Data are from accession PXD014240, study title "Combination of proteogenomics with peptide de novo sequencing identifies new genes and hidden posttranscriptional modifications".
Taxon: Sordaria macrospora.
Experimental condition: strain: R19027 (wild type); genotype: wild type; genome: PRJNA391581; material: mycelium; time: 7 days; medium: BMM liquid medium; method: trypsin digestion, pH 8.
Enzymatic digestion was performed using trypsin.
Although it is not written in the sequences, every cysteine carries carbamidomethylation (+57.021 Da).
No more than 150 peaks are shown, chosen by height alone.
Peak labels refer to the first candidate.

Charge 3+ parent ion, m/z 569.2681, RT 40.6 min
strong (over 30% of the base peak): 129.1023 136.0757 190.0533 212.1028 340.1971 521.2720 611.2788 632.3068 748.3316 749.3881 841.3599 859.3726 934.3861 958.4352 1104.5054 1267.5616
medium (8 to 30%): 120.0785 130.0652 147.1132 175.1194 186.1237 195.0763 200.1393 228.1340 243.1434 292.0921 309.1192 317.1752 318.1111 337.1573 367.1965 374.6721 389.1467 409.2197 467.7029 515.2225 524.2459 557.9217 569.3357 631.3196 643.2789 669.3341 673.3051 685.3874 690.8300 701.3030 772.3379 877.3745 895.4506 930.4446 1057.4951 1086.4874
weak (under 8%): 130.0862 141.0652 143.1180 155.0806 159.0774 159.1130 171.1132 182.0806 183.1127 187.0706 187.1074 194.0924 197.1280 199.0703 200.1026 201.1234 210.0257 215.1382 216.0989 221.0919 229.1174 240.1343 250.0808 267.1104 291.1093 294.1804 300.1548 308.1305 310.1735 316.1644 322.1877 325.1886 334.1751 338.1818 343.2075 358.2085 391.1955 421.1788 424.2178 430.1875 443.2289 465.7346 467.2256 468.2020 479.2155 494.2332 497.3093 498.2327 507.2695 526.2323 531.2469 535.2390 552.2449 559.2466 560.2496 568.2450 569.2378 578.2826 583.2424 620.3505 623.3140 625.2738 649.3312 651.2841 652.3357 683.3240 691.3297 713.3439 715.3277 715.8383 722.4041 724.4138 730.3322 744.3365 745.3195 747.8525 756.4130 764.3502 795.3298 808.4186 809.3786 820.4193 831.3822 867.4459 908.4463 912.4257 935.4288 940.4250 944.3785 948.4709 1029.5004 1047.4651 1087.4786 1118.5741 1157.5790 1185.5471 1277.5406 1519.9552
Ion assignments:
- imm F, 120.0785
- imm Y, 136.0757
- y1, 175.1194
- b2-H2O, 194.0924
- b2-NH3, 195.0763
- b2, 212.1028
- int(GLG), 228.1340
- int(LGE), 300.1548
- b3-H2O, 308.1305
- b3-NH3, 309.1192
- y2, 322.1877
- int(PNL), 325.1886
- int(LYG), 334.1751
- y6++, 374.6721
- int(NLY), 391.1955
- y3, 409.2197
- y7-H2O++, 430.1875
- y8++, 467.7029
- y8++ iso1, 468.2020
- y4, 524.2459
- y5, 611.2788
- y12++, 690.8300
- y12++ iso1, 691.3297
- y6-H2O, 730.3322
- y13++, 747.8525
- y6, 748.3316
- y7-H2O, 859.3726
- y7, 877.3745
- y10-H2O, 1086.4874
- y10, 1104.5054
- y11, 1267.5616
Candidate: NPNLYGLGEHSDSFR - 0.99
Elemental formula: C74H108N22O25 | Precursor error: -1.8 ppm | Intensity explained: 36% | Bonds covered: 12 of 14 | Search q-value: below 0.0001 | Order taken from the database: N1-P2, G6-L7